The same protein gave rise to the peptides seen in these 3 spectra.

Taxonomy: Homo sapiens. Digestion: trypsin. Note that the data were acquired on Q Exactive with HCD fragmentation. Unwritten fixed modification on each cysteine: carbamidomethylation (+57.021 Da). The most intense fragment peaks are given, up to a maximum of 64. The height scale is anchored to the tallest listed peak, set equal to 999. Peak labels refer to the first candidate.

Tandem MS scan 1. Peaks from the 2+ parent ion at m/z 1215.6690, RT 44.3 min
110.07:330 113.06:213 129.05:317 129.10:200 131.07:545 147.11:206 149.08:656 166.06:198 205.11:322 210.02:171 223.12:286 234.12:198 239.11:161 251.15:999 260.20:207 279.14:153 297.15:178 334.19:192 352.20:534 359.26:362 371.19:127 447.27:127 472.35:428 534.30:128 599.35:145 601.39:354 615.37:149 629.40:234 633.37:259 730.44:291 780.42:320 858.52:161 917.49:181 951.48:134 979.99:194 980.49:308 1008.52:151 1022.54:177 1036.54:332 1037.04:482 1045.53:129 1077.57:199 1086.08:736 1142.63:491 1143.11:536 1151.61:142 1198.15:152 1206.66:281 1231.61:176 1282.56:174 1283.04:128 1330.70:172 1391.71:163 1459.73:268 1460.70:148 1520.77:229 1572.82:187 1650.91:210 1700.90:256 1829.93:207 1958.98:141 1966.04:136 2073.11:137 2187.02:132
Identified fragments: y1 +K at 147.11, y2 +L at 260.20, y3 +V at 359.26, y4 +L at 472.35, y5 +E at 601.39, y6 +E at 730.44, y7 +K at 858.52, y13 at 1650.91, y16 +SVE at 1966.04, b2 +LH at 251.15, b3 +T at 352.20, b7 at 780.42, b8 +H at 917.49, b9 +Q at 1045.53, b11 +RE at 1330.70, b12 +E at 1459.73, b13 +L at 1572.82, b14 +K at 1700.90, b15 +E at 1829.93, b16 +E at 1958.98, b16²⁺ at 979.99, b17²⁺ +L at 1036.54, b18²⁺ +V at 1086.08, b19²⁺ +L at 1142.63, y1-H2O at 129.10, b3-H2O at 334.19, b4-H2O at 447.27, b5-H2O at 534.30, b6-H2O at 633.37, b18-NH3²⁺ at 1077.57, precursor-H2O²⁺ at 1206.66, internal HT at 239.11, imm H at 110.07, b17²⁺ isotope at 1037.04
Leading candidate: LHTLSVEHQREELKEELVLK
Confidence: 99%

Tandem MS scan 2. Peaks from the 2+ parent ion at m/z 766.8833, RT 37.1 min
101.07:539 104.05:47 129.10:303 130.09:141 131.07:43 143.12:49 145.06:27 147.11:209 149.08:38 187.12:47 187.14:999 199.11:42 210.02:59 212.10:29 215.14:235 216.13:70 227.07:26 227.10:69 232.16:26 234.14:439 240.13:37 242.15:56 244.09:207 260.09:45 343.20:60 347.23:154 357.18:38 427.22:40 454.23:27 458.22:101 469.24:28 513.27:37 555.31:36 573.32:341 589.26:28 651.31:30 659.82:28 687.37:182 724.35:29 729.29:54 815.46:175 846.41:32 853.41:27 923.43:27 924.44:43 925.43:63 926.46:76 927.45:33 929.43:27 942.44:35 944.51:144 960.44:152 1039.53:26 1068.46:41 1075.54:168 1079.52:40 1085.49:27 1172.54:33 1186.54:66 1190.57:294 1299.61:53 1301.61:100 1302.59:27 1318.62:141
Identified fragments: y1 +K at 147.11, y2 +S at 234.14, y3 +L at 347.23, y5 +PE at 573.32, y6 +N at 687.37, y7 +K at 815.46, y8 +E at 944.51, y9 +M at 1075.54, y10 +D at 1190.57, y11 +Q at 1318.62, y11²⁺ at 659.82, b2 +TL at 215.14, b3 +Q at 343.20, b4 +D at 458.22, b5 +M at 589.26, b8 +EKN at 960.44, b10 +PE at 1186.54, b11 +L at 1299.61, y1-H2O at 129.10, y1-NH3 at 130.09, y2-H2O at 216.13, y5-H2O at 555.31, y11-NH3 at 1301.61, b8-H2O at 942.44, a2 at 187.14, internal PE-CO at 199.11, internal NP at 212.10, internal PE at 227.10, internal LQ at 242.15, internal QD at 244.09, internal LQD at 357.18, internal PELS at 427.22, internal NPEL at 454.23, internal EKNP at 469.24, imm Q at 101.07, imm M at 104.05
Leading candidate: TLQDMEKNPELSK
Confidence: 99%

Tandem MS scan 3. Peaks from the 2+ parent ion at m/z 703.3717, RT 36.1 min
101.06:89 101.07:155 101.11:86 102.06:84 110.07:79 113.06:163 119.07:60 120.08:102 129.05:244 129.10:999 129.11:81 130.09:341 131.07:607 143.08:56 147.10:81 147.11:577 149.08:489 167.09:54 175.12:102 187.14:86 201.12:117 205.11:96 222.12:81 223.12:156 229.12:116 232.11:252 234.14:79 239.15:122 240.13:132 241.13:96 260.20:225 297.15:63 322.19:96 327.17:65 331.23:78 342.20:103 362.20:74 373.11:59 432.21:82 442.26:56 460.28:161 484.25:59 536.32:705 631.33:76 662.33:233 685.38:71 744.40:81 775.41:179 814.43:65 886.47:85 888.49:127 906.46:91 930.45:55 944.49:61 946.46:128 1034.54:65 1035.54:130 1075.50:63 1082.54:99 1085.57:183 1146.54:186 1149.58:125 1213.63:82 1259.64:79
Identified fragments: y1 +K at 147.11, y2 +I at 260.20, y3 +A at 331.23, y4 +E at 460.28, y6 +SD at 662.33, y7 +L at 775.41, y8 +I at 888.49, y9 +M[+15.9949] at 1035.54, y10 +N at 1149.58, b5 at 631.33, b6 +L at 744.40, b8 +SD at 946.46, b9 +E at 1075.50, b10 +A at 1146.54, b11 +I at 1259.64, y1-H2O at 129.10, y1-NH3 at 130.09, y4-H2O at 442.26, y11-CH4SO at 1213.63, b2-H2O at 239.15, b2-NH3 at 240.13, b7-NH3 at 814.43, b10-CH4SO at 1082.54, a1 at 101.11, imm Q at 101.07, imm E at 102.06
Leading candidate: KQNM[+15.9949]ILSDEAIK
Confidence: 99%

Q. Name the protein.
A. Transport and Golgi organization protein 1 homolog (MIA3, Q5JRA6).